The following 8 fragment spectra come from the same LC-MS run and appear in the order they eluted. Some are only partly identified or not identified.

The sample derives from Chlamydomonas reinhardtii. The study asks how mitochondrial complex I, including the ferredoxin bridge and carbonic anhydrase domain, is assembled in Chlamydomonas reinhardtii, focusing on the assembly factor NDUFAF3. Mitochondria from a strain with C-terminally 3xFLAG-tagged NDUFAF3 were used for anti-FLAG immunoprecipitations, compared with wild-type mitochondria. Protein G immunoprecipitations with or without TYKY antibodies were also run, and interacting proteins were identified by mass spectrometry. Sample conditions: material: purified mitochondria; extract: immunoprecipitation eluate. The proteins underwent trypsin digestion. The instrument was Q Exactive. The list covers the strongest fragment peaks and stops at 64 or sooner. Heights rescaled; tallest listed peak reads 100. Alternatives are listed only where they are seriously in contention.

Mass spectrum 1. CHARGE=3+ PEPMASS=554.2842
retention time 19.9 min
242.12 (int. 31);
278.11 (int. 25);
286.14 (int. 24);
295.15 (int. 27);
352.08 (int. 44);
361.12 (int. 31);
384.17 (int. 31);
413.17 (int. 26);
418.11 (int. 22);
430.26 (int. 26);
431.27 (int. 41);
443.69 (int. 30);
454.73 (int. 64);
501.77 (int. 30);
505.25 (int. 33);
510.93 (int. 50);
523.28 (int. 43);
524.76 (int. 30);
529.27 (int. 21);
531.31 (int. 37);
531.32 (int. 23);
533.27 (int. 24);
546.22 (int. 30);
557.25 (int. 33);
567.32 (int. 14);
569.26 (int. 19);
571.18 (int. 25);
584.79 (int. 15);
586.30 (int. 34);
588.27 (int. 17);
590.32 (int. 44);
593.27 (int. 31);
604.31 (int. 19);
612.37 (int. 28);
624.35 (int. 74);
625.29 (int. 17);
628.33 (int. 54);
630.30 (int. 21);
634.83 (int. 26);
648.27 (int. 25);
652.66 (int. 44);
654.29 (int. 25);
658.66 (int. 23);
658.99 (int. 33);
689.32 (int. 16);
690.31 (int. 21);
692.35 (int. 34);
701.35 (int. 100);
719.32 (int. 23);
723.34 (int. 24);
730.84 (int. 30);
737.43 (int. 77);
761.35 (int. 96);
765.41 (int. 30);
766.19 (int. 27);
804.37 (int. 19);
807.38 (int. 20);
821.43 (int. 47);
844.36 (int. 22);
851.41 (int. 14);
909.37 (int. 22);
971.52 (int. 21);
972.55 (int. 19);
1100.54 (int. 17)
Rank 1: MKETAEAYLGHPVSK [99%]
Molecular formula: C73H117N19O23S
Neutral mass: 1659.831 Da
Fragment assignments:
m/z 430.26: y4
m/z 567.32: y5
m/z 586.30: y11^2
m/z 624.35: y6
m/z 690.31: b6
m/z 692.35: y13-H2O^2
m/z 701.35: y13^2
m/z 737.43: y7
m/z 761.35: b7
m/z 765.41: y14^2
m/z 971.52: y9

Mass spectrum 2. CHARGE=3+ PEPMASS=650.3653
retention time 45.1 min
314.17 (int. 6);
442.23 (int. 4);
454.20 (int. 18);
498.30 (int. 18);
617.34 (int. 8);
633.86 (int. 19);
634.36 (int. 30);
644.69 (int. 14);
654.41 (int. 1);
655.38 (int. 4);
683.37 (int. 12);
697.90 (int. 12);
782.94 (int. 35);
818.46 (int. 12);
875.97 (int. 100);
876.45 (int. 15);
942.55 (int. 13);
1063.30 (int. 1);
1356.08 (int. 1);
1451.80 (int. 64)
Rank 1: VVDALGQPIDGKGPLTNVR [90%]
Molecular formula: C85H145N25O27
Neutral mass: 1948.074 Da
Fragment assignments:
m/z 314.17: b3
m/z 498.30: b5
m/z 617.34: y18^3
m/z 633.86: y12^2
m/z 644.69: precursor-NH3^3
m/z 655.38: a7
m/z 683.37: b7
m/z 697.90: y13^2
m/z 782.94: y15^2
m/z 818.46: y16^2
m/z 875.97: y17^2
m/z 1451.80: y14

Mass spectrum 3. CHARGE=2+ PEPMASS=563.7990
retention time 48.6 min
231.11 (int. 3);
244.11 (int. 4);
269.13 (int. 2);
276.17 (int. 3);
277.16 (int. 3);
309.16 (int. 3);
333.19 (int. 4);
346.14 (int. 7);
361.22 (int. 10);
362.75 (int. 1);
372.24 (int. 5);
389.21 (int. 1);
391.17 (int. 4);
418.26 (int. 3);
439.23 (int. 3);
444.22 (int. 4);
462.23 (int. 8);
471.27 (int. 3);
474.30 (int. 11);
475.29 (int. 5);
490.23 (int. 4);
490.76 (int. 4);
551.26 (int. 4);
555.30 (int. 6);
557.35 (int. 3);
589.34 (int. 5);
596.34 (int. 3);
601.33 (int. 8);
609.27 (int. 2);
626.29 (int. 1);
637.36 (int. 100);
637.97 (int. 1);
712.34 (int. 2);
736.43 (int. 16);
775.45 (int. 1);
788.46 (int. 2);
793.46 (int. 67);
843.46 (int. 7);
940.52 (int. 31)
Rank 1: GEFGVYLVSR [99%]
Molecular formula: C52H79N13O15
Neutral mass: 1125.583 Da
Fragment assignments:
m/z 361.22: y3
m/z 391.17: b4
m/z 462.23: a5
m/z 474.30: y4
m/z 475.29: int(VYLV)
m/z 490.23: b5
m/z 637.36: y5
m/z 736.43: y6
m/z 775.45: y7-H2O
m/z 793.46: y7
m/z 940.52: y8

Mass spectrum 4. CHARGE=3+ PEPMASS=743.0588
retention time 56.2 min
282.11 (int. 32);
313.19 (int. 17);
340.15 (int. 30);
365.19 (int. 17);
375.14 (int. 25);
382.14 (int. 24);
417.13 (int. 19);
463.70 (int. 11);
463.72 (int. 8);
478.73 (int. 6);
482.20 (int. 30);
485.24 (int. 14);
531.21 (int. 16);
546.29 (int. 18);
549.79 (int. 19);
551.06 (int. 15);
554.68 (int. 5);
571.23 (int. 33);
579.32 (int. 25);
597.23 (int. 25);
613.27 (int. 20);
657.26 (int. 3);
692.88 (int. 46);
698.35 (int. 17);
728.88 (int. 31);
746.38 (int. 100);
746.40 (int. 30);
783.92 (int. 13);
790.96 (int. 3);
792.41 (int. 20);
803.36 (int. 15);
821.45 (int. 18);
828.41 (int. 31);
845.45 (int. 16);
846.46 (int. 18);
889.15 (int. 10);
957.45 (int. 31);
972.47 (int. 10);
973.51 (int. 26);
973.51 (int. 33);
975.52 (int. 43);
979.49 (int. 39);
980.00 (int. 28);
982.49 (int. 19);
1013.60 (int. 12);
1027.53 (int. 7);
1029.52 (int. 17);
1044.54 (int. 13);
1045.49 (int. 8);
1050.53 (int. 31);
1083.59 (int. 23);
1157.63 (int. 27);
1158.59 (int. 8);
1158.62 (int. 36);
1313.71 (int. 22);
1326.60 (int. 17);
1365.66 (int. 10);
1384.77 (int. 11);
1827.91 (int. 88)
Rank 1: IGVMGGEQAAGVLAQVEADKQR [90%]
Molecular formula: C93H159N29O32S
Neutral mass: 2226.155 Da
Fragment assignments:
m/z 546.29: y4
m/z 579.32: y10^2
m/z 692.88: y13^2
m/z 746.38: y6
m/z 783.92: y15-NH3^2
m/z 792.41: y15^2
m/z 828.41: y7-NH3
m/z 845.45: y7
m/z 973.51: y8
m/z 979.49: y19^2
m/z 1027.53: y9-NH3
m/z 1044.54: y9
m/z 1157.63: y10
m/z 1158.62: y10 isotope
m/z 1313.71: y12
m/z 1365.66: b15-NH3
m/z 1384.77: y13

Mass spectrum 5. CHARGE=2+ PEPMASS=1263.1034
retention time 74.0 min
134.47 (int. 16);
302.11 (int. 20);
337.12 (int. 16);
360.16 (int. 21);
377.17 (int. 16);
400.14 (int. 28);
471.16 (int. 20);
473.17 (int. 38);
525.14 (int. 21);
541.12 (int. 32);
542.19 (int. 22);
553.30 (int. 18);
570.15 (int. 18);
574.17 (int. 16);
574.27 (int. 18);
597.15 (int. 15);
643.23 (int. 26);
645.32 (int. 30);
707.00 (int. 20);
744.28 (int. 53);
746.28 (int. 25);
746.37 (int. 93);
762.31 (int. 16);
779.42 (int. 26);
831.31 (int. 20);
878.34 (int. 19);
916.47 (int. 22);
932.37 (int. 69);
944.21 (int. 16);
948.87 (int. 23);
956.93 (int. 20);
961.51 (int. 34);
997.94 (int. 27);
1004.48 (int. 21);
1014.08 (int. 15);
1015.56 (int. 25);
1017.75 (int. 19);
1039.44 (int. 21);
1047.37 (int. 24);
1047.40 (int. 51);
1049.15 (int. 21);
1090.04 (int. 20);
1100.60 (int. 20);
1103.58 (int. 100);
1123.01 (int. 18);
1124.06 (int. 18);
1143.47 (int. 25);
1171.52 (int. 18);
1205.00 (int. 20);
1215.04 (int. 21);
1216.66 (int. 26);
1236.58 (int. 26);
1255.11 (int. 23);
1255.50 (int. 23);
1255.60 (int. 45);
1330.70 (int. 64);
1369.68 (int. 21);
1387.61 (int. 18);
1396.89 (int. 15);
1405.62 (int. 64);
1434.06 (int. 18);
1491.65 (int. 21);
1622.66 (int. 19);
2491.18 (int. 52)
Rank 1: C[Carbamidomethyl]ELSSTTSTDINLPFITADASGPK [60%]; else other [40%]
Neutral mass: 2524.192 Da
Fragment assignments:
m/z 377.17: int(SSTT)
m/z 645.32: y7
m/z 746.37: y8
m/z 1103.58: y11
m/z 1216.66: y12
m/z 1330.70: y13
m/z 1405.62: b13-NH3

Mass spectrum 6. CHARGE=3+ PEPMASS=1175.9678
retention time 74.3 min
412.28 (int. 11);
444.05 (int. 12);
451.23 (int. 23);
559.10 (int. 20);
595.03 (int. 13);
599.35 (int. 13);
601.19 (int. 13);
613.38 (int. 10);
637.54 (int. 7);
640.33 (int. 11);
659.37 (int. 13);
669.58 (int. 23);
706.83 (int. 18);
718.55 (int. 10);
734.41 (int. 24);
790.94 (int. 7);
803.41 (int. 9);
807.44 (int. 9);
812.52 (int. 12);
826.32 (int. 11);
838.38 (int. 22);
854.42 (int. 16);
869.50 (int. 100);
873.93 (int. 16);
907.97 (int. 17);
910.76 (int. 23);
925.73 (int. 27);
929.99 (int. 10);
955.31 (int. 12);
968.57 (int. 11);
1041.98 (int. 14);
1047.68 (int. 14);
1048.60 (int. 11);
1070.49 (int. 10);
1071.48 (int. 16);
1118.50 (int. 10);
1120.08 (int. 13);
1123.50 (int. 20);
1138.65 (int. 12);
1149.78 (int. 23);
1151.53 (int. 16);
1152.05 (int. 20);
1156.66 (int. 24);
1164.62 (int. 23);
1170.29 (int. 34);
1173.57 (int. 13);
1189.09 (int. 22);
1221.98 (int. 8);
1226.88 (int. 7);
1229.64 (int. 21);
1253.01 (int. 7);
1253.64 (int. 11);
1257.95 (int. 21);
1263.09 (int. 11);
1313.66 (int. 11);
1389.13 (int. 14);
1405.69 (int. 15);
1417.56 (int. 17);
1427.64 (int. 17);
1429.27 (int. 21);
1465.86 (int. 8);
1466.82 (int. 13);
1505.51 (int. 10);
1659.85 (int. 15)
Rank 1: DLVTAVGQHC[Carbamidomethyl]PGAVLNIISNPVNSTVPIAAEQLK [90%]
Molecular formula: C154H257N43O49S
Neutral mass: 3524.882 Da
Fragment assignments:
m/z 599.35: b6
m/z 659.37: y6
m/z 790.94: y15^2
m/z 869.50: y8
m/z 929.99: b18^2
m/z 968.57: y9
m/z 1120.08: b22-NH3^2
m/z 1138.65: y11-H2O
m/z 1156.66: y11
m/z 1170.29: precursor-NH3^3
m/z 1405.69: b14
m/z 1466.82: y14

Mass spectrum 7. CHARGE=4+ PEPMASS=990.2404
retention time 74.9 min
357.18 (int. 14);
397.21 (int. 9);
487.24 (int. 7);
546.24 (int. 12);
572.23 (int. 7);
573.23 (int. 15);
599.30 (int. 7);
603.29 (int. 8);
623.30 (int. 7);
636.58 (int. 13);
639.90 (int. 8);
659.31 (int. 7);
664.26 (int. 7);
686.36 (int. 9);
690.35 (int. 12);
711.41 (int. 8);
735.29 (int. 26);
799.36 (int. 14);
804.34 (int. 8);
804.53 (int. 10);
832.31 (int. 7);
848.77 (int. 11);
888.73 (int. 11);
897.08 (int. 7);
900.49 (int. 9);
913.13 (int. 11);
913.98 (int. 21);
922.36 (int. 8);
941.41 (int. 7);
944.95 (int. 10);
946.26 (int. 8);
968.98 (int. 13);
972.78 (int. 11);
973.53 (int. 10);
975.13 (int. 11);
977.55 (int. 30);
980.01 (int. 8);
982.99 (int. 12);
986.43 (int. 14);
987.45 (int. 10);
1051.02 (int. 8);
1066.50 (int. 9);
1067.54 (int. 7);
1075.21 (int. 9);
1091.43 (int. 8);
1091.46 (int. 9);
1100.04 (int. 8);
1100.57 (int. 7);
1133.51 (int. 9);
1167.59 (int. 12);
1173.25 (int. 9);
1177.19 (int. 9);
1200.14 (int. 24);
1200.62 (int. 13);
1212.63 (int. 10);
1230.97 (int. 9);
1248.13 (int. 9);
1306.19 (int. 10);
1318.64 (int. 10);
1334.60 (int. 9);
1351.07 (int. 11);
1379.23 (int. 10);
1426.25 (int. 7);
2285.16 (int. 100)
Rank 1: ADEGAQYDQLIEINLSELEPHVNGPFTPDLAHPLSK [60%]; else other [40%]
Neutral mass: 3956.932 Da
Fragment assignments:
m/z 397.21: int(PDLA)
m/z 572.23: b6
m/z 735.29: b7
m/z 832.31: b8-H2O
m/z 913.98: y17^2
m/z 977.55: y9
m/z 1075.21: y29^3
m/z 1091.46: b10
m/z 1248.13: y23-NH3^2
m/z 1318.64: b24^2
m/z 2285.16: y21

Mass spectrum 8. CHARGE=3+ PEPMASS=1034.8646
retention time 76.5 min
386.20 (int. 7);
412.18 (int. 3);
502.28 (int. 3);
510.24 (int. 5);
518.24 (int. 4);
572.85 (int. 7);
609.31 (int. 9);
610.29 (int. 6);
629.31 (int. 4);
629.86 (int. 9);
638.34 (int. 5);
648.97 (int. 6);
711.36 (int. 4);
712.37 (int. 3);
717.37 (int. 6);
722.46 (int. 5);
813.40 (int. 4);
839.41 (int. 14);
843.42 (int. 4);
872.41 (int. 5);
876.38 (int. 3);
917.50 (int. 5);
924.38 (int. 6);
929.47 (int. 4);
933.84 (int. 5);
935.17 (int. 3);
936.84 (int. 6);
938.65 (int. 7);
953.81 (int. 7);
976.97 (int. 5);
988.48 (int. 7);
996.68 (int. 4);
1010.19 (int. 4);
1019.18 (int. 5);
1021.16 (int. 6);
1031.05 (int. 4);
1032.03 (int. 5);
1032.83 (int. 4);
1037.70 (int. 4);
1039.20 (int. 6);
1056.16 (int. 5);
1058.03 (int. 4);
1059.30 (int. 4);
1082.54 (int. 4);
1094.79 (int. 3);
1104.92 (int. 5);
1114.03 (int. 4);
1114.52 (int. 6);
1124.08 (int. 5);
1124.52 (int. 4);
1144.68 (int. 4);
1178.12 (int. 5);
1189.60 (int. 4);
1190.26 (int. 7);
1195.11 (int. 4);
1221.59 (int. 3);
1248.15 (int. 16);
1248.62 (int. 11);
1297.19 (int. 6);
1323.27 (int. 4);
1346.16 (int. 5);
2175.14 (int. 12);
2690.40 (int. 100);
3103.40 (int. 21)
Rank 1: [Gln->pyro-Glu]-QGMLPVTFANPADYDKIDPTDTISIVGLK [60%]; else other [40%]
Neutral mass: 3101.572 Da
Fragment assignments:
m/z 510.24: b5
m/z 609.31: b6
m/z 629.86: y12^2
m/z 839.41: b8-H2O
m/z 935.17: y26^3
m/z 1031.05: y19^2
m/z 1297.19: y24^2
m/z 2175.14: y20
m/z 2690.40: y25